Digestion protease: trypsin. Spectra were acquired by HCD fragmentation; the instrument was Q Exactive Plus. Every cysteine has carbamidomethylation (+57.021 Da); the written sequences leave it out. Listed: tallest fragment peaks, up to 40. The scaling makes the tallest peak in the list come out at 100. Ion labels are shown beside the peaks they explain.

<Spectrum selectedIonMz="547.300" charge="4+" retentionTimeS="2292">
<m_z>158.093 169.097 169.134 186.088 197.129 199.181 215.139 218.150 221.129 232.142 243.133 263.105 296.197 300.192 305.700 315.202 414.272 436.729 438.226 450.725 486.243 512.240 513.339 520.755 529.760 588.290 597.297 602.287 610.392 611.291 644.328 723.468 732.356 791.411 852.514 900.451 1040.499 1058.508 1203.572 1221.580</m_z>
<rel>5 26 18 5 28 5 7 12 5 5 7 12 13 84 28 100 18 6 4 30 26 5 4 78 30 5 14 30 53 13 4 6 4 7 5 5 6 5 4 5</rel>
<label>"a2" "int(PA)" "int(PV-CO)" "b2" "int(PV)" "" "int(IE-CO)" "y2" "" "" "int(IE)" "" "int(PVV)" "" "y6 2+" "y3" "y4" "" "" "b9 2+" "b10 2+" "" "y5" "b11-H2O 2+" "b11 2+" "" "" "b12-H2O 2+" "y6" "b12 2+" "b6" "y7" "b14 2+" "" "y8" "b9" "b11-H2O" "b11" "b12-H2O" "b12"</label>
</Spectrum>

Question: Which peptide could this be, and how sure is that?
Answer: NAIHHAAGQASYIELPVVPAK (confidence 99%)

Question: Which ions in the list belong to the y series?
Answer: y2, y3, y4, y5, y6, y7 and y8.